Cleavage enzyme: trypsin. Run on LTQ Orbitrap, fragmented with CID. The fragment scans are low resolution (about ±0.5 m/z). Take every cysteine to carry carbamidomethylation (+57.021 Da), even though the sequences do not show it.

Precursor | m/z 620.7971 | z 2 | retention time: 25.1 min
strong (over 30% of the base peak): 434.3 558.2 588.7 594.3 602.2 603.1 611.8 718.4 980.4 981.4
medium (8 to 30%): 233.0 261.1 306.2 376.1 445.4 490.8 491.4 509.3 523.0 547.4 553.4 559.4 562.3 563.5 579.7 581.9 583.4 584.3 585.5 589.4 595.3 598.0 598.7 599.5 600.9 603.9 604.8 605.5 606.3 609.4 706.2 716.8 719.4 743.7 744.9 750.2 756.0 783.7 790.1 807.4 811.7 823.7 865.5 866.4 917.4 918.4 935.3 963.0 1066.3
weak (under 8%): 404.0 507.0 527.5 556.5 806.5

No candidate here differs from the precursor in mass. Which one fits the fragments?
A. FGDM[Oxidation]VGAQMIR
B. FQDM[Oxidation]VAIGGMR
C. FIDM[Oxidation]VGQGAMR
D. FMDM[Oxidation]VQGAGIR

C, which is FIDM[Oxidation]VGQGAMR. b and y ions matched: 2 for A, 5 for B, 14 for C and 4 for D.

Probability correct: 0.99
Peaks accounted for: 261.1 b2, 306.2 y2, 376.1 b3, 434.3 y4, 490.8 y9^2, 547.4 y10^2, 562.3 y5, 611.8 parent-H2O^2, 718.4 y7, 719.4 y7 13C, 807.4 b7, 865.5 y8, 866.4 y8 13C, 917.4 b9-H2O, 918.4 b9-NH3, 980.4 y9, 981.4 y9 13C